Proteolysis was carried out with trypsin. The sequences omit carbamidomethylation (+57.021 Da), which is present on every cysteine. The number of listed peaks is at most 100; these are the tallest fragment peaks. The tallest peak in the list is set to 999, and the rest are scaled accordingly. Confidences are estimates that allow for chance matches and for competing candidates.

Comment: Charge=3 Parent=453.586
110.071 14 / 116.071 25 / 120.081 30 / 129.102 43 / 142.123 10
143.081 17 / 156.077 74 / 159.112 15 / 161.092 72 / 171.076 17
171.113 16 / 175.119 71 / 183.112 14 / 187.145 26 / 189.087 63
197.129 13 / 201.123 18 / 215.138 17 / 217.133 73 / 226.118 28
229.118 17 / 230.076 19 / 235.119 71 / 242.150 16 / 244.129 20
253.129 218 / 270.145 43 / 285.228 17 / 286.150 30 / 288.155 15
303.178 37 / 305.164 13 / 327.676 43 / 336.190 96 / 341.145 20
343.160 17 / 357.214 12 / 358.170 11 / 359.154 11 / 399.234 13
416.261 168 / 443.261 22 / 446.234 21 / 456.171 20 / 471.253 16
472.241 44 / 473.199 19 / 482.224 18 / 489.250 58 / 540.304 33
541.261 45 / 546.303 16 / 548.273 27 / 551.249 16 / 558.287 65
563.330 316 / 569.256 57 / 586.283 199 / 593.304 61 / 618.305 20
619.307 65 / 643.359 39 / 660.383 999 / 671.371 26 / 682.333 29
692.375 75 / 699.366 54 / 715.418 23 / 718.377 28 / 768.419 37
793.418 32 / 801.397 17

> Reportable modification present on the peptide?
No modifications to list.

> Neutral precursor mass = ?
(m/z − 1.00728) × 3 = 1357.736 Da.

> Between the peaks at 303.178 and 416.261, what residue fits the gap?
Measured gap 113.083 versus residue mass 113.084: a match to leucine or isoleucine (L/I).

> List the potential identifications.
LDKDNIPFLQR
Match confidence: high
Also possible: n/a

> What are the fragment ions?
Imm-F at 120.081, y1 at 175.119, a2 at 201.123, b2 at 229.118, DN internal at 230.076, LQ internal at 242.150, DK internal at 244.129, y2-NH3 at 286.150, y2 at 303.178, DNI internal at 343.160, b3 at 357.214, KDN internal at 358.170, DKD internal at 359.154, y3-NH3 at 399.234, y3 at 416.261, KDNI internal at 471.253, b4 at 472.241, DKDN internal at 473.199, y4-NH3 at 546.303, a5 at 558.287, y4 at 563.330, b5-NH3 at 569.256, b5 at 586.283, y5-NH3 at 643.359, y5 at 660.383, a6 at 671.371, b6 at 699.366

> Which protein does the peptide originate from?
Sorting nexin MVP1 (SMACR_02076, A0A8S8ZVA5), residues 671 to 681.

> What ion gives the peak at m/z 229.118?
At m/z 229.118: b2, corresponding to the first 2 residues (LD), charge 1+.

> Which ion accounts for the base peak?
For m/z 660.383, the assignment is y5: the last 5 residues (PFLQR), charge 1+.

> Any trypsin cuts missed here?
Yes; the enzyme missed 1, after K3.